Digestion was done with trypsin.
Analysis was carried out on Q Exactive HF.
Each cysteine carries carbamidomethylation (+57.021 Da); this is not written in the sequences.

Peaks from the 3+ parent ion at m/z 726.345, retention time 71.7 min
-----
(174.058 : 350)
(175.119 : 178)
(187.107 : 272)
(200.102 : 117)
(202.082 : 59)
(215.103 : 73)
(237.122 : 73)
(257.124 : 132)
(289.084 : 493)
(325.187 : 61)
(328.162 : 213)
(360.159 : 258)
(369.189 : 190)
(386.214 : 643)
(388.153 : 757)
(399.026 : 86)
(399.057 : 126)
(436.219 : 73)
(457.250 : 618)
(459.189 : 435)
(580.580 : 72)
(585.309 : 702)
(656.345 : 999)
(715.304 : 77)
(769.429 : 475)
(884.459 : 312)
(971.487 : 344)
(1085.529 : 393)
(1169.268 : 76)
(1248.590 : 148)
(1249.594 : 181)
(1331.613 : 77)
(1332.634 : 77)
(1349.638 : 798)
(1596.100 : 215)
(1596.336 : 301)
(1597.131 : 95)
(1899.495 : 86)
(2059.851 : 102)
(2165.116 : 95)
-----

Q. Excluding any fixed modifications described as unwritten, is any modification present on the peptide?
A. Yes, it is modified: acetylation on the N-terminus.

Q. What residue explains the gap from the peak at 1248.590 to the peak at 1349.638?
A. Observed difference: 101.048. Matching residue: threonine (T). Residue mass: 101.048.

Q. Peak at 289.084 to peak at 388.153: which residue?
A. The match is valine (V): gap 99.069, residue mass 99.068.

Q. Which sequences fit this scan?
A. [Acetyl]-MDVAQQITYNSDLAQAPNR, 0.99

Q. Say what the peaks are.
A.
174.058  b1
175.119  y1
187.107  internal DV-CO
200.102  internal AQ
202.082  internal NS
215.103  internal DV
257.124  internal QQ
289.084  b2
328.162  internal AQQ
360.159  a3
369.189  y3-NH3
386.214  y3
388.153  b3
457.250  y4
459.189  b4
585.309  y5
656.345  y6
715.304  b6
769.429  y7
884.459  y8
971.487  y9
1085.529  y10
1248.590  y11
1249.594  y11 isotope
1349.638  y12

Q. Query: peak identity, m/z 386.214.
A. The peak at m/z 386.214 belongs to y3, i.e. the last 3 residues (PNR), charge 1+.